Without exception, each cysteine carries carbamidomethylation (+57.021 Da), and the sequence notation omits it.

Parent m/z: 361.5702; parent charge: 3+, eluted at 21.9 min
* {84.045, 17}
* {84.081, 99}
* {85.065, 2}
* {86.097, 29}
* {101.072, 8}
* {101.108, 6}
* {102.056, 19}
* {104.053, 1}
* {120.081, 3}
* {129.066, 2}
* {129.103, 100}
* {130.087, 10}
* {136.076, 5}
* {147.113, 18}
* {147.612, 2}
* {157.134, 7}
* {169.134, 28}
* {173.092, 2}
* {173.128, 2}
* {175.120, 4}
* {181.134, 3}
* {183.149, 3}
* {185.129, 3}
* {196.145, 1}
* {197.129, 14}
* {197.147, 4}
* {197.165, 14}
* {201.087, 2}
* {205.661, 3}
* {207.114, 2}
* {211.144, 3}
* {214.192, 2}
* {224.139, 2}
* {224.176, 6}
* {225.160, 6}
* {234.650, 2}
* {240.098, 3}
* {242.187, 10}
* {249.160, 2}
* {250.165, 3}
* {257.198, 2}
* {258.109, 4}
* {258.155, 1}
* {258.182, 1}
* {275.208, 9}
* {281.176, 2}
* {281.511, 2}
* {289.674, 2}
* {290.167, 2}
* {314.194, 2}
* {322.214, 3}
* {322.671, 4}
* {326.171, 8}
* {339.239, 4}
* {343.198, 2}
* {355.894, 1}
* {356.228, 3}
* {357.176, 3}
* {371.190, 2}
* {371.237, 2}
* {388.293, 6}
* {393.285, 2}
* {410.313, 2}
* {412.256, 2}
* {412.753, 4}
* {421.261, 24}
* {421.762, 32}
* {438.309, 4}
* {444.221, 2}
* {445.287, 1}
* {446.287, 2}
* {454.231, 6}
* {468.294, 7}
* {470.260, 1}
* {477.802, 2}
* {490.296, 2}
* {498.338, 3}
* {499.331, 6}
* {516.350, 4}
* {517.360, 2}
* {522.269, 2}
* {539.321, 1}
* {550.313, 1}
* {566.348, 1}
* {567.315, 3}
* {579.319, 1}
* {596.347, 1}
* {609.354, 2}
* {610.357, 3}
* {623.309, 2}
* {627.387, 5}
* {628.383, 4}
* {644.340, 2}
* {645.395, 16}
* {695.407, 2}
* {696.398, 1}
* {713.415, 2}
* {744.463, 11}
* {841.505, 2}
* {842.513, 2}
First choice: KLPVEQLKK
Chance of being right: 99%
Close rivals: none found
Mods: none; Chemical formula: C50H91N13O13; Calculated mass: 1081.6859 Da; Matched intensity: 67%; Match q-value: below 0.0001; Precursor neutral mass: 1081.689 Da; Order not shown by the fragments: none
Ions assigned: Imm-E-H2O at 84.045; Imm-K-NH3 at 84.081; Imm-L/I at 86.097; Imm-Q at 101.072; a1 at 101.108; Imm-E at 102.056; y1-H2O at 129.103; y1-NH3 at 130.087; y1 at 147.113; b4-NH3++ at 211.144; a2 at 214.192; b2-H2O at 224.176; b2-NH3 at 225.160; b2 at 242.187; y4-NH3++ at 250.165; y2-H2O at 257.198; y2-NH3 at 258.182; y2 at 275.208; y7+++ at 281.176; y5-H2O++ at 314.194; b3-NH3 at 322.214; internal PVE at 326.171; b3 at 339.239; precursor-NH3+++ at 355.894; internal VEQ at 357.176; y3 at 388.293; a4 at 410.313; y7-H2O++ at 412.256; y7++ at 421.261; b4 at 438.309; internal PVEQ at 454.231; internal VEQL at 470.260; y8++ at 477.802; y4-H2O at 498.338; y4 at 516.350; internal PVEQL at 567.315; y5-H2O at 627.387; y5 at 645.395; b6 at 695.407; y6 at 744.463

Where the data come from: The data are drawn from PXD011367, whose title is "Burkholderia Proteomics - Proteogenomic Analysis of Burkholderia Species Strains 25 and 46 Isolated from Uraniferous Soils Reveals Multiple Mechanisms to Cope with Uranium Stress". Origin (species): Burkholderia sp. H5.7(2011). Proteolytic enzyme: trypsin. Data acquired on Q Exactive.